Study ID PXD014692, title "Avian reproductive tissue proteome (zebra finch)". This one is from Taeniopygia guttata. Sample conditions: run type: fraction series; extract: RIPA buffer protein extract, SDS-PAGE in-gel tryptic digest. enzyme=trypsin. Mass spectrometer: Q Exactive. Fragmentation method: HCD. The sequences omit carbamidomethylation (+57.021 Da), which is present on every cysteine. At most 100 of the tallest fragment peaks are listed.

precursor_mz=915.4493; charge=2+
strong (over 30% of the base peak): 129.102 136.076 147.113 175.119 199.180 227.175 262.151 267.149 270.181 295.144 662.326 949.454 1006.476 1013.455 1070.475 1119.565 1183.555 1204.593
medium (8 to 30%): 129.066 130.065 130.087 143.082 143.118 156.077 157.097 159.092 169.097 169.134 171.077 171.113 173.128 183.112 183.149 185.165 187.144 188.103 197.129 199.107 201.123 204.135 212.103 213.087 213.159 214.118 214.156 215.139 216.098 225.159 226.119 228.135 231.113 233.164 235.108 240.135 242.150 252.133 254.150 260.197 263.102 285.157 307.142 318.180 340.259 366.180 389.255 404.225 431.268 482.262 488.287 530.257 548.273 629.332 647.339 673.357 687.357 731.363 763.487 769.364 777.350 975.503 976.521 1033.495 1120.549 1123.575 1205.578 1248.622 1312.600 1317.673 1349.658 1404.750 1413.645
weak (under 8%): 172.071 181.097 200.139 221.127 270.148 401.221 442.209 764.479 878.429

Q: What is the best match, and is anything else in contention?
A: VGLFTEIGPM[Oxidation]SCFISR
ID confidence: 99%
Competing matches: none close

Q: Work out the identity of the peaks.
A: 175.119 -> y1, 262.151 -> y2, 769.364 -> y6, 1013.455 -> y8, 1070.475 -> y9, 1183.555 -> y10, 1312.600 -> y11, 1413.645 -> y12, 157.097 -> b2, 270.181 -> b3, 647.339 -> b6, 949.454 -> y8-CH4SO, 1006.476 -> y9-CH4SO, 1119.565 -> y10-CH4SO, 1349.658 -> y12-CH4SO, 629.332 -> b6-H2O, 129.102 -> a2, 318.180 -> int. GLF

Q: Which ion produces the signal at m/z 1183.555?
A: Ion y10 is the peak at m/z 1183.555: the last 10 residues (IGPMSCFISR), charge 1+.

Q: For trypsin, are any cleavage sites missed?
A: Count: 0.

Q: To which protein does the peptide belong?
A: DNA-directed RNA polymerase II subunit RPB7 (A0A674GVK2), residues 260 to 275 (not unique: other genes encoding it, 3).

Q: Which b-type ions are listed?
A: b2, b3 and b6.